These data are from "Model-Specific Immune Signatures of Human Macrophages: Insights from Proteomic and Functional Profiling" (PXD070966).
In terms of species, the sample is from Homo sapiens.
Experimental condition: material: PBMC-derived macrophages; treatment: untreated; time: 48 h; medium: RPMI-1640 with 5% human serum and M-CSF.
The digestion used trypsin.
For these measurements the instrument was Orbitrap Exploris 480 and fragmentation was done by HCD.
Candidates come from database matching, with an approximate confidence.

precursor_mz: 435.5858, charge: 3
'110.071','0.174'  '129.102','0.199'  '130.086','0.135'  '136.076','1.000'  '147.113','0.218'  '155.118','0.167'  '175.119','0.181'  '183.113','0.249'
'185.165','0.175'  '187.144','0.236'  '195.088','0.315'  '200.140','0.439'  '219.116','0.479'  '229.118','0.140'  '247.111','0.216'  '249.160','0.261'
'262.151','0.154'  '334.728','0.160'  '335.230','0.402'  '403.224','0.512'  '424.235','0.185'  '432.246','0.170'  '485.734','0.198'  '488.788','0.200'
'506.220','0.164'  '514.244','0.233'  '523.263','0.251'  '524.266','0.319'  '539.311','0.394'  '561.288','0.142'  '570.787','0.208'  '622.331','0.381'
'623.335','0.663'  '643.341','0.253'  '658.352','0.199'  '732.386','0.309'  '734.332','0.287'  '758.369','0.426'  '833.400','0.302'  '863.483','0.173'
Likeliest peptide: NLTIK(cam)TESTLK
Confidence: less likely
Competing matches: nothing close
Observed mass: 1303.736 Da
Matched peaks: 129.102 y1-H2O, 130.086 y1-NH3, 147.113 y1, 200.140 a2, 432.246 y7^2, 488.788 y8^2, 539.311 y9^2, 863.483 y7